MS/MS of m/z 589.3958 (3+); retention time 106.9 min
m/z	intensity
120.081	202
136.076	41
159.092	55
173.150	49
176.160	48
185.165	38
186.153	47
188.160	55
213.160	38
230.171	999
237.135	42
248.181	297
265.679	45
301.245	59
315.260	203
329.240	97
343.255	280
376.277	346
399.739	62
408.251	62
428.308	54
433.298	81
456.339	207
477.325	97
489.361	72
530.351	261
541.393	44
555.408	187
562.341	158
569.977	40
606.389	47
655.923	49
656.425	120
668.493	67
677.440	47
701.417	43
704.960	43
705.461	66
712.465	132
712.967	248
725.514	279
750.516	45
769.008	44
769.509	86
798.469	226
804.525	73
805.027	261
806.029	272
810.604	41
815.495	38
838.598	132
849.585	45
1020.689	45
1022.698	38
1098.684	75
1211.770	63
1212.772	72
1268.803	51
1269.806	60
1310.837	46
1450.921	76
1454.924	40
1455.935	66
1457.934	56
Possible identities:
1. (+229.16)-IIVLGLLPRGEK(+229.16) (0.99)
Mods: a TMT 6/10/11-plex tag on the N-terminus and a TMT 6/10/11-plex tag on K12
Precursor mass error: +3.4 ppm
Share of listed intensity explained: 52%
Backbone bonds with an ion: 9 of 11
Protein match: Platelet-activating factor acetylhydrolase IB subunit alpha2 (Pafah1b2, Q61206)
Observed mass: 1765.166 Da
Stretches of unproven order: P8-R9, G10-E11
Assignments:
  376.277 y1
  562.341 y3
  815.495 y5
  408.251 y5²⁺
  1098.684 y8
  1211.770 y9
  606.389 y9²⁺
  1310.837 y10
  655.923 y10²⁺
  712.465 y11²⁺
  343.255 b1
  456.339 b2
  555.408 b3
  668.493 b4
  725.514 b5
  838.598 b6
  701.417 y4-NH3
  798.469 y5-NH3
  399.739 y5-NH3²⁺
  315.260 a1
  810.604 a6
  230.171 intact tag
  1212.772 y9 M+1

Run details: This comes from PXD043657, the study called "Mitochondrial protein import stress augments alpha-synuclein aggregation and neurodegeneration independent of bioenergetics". The sample was prepared from Mus musculus. Sample conditions: material: spinal cord, Triton X-100 insoluble fraction; extract: 0.5% Triton X-100 insoluble fraction. Cleaved with trypsin. Measured on Orbitrap Fusion Lumos.